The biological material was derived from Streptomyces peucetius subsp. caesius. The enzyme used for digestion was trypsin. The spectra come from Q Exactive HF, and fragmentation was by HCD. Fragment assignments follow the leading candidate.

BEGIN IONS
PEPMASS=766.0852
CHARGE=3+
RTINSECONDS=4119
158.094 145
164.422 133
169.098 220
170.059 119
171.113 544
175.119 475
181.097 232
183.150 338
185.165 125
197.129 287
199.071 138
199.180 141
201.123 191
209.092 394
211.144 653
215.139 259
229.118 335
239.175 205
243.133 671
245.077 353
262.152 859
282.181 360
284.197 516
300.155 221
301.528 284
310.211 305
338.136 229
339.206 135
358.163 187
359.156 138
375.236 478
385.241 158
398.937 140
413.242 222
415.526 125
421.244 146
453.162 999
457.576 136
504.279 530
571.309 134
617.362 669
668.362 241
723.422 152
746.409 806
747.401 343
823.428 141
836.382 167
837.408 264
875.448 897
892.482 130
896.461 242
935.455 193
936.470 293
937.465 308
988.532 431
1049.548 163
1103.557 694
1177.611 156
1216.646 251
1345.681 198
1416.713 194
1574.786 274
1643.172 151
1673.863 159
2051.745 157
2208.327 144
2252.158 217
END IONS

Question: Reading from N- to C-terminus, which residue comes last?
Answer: R = arginine.

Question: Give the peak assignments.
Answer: 175.119 -> y1, 262.152 -> y2, 375.236 -> y3, 504.279 -> y4, 617.362 -> y5, 746.409 -> y6, 875.448 -> y7, 988.532 -> y8, 1103.557 -> y9, 1216.646 -> y10, 1345.681 -> y11, 1416.713 -> y12, 1574.786 -> y14, 1673.863 -> y15, 171.113 -> b2, 284.197 -> b3, 413.242 -> b4, 158.094 -> y1-NH3, 183.150 -> int. PL-CO, 201.123 -> int. IS, 211.144 -> int. PL, 215.139 -> int. LE-CO, 229.118 -> int. LD, 243.133 -> int. LE, 310.211 -> int. PLV, 358.163 -> int. ELD, 359.156 -> int. SAAE

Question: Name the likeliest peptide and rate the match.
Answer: GLLEPLVSAAELDLEEIEISR 0.99

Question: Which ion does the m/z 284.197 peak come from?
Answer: The ion observed at m/z 284.197 is b3. It represents the first 3 residues (GLL), charge 1+.